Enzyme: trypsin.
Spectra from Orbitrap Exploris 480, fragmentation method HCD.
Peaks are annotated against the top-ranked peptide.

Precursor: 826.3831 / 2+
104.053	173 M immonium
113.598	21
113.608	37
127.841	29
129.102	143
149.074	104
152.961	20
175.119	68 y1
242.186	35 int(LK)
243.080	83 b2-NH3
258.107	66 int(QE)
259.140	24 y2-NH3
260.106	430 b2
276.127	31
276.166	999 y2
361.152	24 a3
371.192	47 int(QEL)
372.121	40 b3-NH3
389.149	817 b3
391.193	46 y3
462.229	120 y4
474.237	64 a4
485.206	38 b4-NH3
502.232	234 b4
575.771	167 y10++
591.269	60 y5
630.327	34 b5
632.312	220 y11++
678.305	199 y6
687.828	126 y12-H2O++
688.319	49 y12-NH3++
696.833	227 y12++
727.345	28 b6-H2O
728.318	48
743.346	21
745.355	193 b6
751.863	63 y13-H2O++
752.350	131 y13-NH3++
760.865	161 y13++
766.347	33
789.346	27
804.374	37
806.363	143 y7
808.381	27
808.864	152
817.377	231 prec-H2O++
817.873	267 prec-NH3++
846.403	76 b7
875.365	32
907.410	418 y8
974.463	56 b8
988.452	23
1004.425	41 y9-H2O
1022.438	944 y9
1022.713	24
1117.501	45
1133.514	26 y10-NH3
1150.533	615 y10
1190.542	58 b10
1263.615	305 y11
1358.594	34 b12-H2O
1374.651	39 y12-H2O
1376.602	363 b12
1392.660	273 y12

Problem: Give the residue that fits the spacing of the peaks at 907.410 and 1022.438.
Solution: A difference of 115.028 is observed; it matches aspartate (D), residue mass 115.027.

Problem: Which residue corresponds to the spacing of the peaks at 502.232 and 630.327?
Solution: The gap amounts to 128.095; the matching residue is lysine (K) at residue mass 128.095.

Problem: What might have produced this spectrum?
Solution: MQELKDTQSEADTR 99%

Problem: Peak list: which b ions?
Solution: b2, b3, b4, b5, b6, b7, b8, b10 and b12.

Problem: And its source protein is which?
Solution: GTP cyclohydrolase FolE2 (folE2, B2ULP4), residues 1 to 14.